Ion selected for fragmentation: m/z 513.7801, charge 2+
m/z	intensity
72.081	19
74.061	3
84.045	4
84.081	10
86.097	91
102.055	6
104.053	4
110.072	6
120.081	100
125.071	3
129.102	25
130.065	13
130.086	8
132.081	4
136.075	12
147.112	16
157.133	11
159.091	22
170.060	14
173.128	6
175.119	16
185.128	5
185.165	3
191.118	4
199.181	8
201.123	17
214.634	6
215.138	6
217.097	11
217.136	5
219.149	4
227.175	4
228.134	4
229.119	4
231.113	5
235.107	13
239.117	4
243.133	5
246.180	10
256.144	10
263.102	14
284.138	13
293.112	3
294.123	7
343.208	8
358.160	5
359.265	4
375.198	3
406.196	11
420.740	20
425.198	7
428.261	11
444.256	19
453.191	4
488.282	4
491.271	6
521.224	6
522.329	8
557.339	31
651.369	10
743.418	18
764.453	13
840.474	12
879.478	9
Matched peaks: {"175.119": "y1", "343.208": "y3", "444.256": "y4", "557.339": "y5", "743.418": "y6", "840.474": "y7", "420.740": "y7^2", "284.138": "b2", "256.144": "a2", "74.061": "immonium T", "86.097": "immonium L/I", "159.091": "immonium W"}
Likeliest peptide: WPWITPAR, confident, 98%
PTMs: none
Chemical formula: C51H71N13O10
Matched intensity: 34%
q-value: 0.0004
Neutral mass: 1025.546 Da
Probable co-eluting peptide: FDIEYIVK, 2+, precursor 513.78. Ions: y1 147.112, y2 246.180, b2 263.102, y3 359.265, y4 522.329, y5 651.369, y6 764.453, y7 879.478

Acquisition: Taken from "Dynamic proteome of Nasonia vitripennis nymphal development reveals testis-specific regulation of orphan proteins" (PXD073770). This sample is of Nasonia vitripennis origin. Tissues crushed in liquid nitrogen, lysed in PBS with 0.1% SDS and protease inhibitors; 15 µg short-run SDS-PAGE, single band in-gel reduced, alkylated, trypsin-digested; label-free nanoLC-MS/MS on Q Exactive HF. Digested with trypsin. The data come from Q Exactive HF.